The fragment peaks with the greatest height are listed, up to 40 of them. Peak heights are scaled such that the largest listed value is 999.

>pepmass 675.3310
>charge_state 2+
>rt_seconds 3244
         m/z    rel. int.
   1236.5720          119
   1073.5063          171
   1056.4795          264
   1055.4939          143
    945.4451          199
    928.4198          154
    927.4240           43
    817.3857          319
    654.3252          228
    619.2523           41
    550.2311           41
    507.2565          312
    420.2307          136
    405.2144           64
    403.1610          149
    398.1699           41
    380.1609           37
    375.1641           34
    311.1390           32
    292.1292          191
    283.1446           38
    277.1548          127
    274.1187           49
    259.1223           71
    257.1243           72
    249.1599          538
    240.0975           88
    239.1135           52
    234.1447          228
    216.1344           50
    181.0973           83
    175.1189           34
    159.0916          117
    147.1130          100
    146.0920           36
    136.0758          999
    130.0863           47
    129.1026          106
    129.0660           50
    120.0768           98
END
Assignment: IYQQYFSWSK [almost certain]
PTMs: none; Monoisotopic mass: 1348.6452 Da; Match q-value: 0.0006; Order not fixed by the main ion series: S7-W8
Annotation: 147.1130 y1, 234.1447 y2, 507.2565 y4, 654.3252 y5, 817.3857 y6, 945.4451 y7, 1073.5063 y8, 1236.5720 y9, 277.1548 b2, 405.2144 b3, 129.1026 y1-H2O, 130.0863 y1-NH3, 216.1344 y2-H2O, 928.4198 y7-NH3, 1055.4939 y8-H2O, 1056.4795 y8-NH3, 249.1599 a2, 257.1243 int. QQ, 274.1187 int. SW, 283.1446 int. YF-CO, 292.1292 int. YQ, 311.1390 int. YF, 380.1609 int. YFS-H2O, 398.1699 int. YFS, 136.0758 Imm-Y, 159.0916 Imm-W

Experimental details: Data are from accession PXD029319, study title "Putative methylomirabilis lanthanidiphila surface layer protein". The sample is from Candidatus Methylomirabilis lanthanidiphila. The sample: material: enriched S-layer patches from bioreactor enrichment culture; medium: nitrite mineral medium with methane; extract: S-layer enrichment (SDS boiling, ultracentrifugation). Protein cleavage by trypsin. MS instrument: Q Exactive.